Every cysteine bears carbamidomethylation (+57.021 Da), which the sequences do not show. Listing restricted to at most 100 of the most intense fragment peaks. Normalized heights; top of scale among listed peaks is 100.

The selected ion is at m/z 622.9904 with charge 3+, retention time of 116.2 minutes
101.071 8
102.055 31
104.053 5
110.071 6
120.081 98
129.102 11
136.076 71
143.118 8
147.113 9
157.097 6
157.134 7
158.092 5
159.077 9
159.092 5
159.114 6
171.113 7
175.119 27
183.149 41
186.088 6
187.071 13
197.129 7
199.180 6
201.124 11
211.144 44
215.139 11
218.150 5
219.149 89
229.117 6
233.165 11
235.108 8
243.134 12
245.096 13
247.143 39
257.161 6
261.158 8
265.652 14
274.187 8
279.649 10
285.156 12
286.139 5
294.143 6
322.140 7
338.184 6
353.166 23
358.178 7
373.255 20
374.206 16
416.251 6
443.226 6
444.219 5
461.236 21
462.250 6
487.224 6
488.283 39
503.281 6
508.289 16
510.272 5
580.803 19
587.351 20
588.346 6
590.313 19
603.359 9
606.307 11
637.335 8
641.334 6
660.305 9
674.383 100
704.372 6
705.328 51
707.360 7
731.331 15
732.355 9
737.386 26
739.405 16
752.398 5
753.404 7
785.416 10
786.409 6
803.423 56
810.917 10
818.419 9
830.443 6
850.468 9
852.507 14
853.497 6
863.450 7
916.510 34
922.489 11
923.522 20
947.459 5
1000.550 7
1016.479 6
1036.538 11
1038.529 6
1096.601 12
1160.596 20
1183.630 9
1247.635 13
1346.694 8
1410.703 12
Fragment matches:
ion	m/z
y1 +R	175.12
y2 +V	274.19
y3 +V	373.26
y4 +D	488.28
y5 +V	587.35
y6 +S	674.38
y7 +E	803.42
y8 +I	916.51
y10 +PM(+15.99)	1160.60
y10^2+	580.80
y11 +S	1247.64
y12 +Y	1410.70
y14^2+ +PI	810.92
b2 +VF	247.14
y1-NH3	158.09
y2-NH3	257.16
y7-H2O	785.42
y10-CH4SO	1096.60
y11-CH4SO	1183.63
y12-CH4SO	1346.69
b7-H2O	786.41
b9-CH4SO	1000.55
a2	219.15
internal-PI-CO	183.15
internal-PI	211.14
internal-IE-CO	215.14
internal-IE	243.13
internal-PM(+15.99)	245.10
internal-PM(+15.99)I	358.18
internal-PIY	374.21
internal-PIYS	461.24
internal-PM(+15.99)IE	487.22
internal-PIYSPM(+15.99)	705.33
imm(E)	102.06
imm(M)	104.05
imm(F)	120.08
imm(Y)	136.08
Best candidate: VFPIYSPM(+15.99)IESVDVVR (99%)
Modifications: oxidation on M8
Formula: C86H135N19O25S
Precursor error: -5.5 ppm
Residues the ladder does not order: V1-F2, P3-I4, P7-M8
Apparently also in the isolation window: NM(+15.99)LDAVAVGELFSSPTAK (3+, m/z 622.65): y1 147.11, y2 218.15, y4 416.25, y5 503.28, y6 590.31, b6 660.31, y7 737.39, y8 850.47

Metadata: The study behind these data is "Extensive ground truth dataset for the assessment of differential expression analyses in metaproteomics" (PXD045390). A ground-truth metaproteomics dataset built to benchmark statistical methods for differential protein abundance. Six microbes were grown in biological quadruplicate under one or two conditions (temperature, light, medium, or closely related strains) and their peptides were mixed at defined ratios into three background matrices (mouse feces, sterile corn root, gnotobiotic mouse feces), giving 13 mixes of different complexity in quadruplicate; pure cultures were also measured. Cleaved with trypsin. These are HCD spectra acquired on Orbitrap Exploris 480.